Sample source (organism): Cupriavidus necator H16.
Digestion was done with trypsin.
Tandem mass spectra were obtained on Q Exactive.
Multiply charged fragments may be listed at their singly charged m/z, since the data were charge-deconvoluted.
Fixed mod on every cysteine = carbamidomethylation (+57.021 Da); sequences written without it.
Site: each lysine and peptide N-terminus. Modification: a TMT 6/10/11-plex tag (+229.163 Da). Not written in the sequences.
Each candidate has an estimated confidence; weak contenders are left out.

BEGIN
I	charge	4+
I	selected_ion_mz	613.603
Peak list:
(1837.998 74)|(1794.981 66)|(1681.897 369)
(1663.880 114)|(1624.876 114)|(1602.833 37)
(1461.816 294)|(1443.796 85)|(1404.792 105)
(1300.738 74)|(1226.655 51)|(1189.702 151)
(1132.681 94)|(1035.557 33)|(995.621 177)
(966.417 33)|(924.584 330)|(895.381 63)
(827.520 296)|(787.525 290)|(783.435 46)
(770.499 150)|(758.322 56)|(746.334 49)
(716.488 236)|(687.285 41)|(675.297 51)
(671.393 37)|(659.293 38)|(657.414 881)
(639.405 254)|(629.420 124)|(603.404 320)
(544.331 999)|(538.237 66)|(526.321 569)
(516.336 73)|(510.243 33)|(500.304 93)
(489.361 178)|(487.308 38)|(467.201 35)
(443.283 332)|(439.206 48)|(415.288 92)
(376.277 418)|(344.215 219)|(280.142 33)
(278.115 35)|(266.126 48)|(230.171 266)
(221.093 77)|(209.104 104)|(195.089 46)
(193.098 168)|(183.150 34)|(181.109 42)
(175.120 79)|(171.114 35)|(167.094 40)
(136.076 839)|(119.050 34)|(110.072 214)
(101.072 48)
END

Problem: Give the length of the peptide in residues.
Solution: 19 amino acid residues.

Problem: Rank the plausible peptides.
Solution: NVTIIGYGSQGHAHALNLK
Certainty: high
Competing matches: nothing close

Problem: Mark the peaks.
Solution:
imm. Q: 101.072
imm. H: 110.072
imm. Y: 136.076
GH-CO internal: 167.094
IG internal: 171.114
HA-CO internal: 181.109
GY-CO internal: 193.098
GH internal: 195.089
HA internal: 209.104
GY internal: 221.093
intact tag: 230.171
GHA internal: 266.126
GYG internal: 278.115
AHA internal: 280.142
b1: 344.215
y1: 376.277
a2: 415.288
b2: 443.283
y2: 489.361
a3: 516.336
b3-H2O: 526.321
b3: 544.331
y3: 603.404
a4: 629.420
b4-H2O: 639.405
b4: 657.414
y4: 716.488
b5: 770.499
y5: 787.525
b6: 827.520
y6: 924.584
y7: 995.621
y8: 1132.681
y9: 1189.702
y10-NH3: 1300.738
y11: 1404.792
y12-H2O: 1443.796
y12: 1461.816
y13: 1624.876
y14-H2O: 1663.880
y14: 1681.897
y15: 1794.981

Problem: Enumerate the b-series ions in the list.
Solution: b1, b2, b3, b4, b5 and b6.

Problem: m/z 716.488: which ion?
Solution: m/z 716.488 = y4; the last 4 residues (LNLK), charge 1+.

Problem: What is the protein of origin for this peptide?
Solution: Ketol-acid reductoisomerase (NADP(+)) (ilvC, Q0KCU2), residues 18 to 36.

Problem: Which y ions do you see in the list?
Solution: y1, y2, y3, y4, y5, y6, y7, y8, y9, y11, y12, y13, y14 and y15.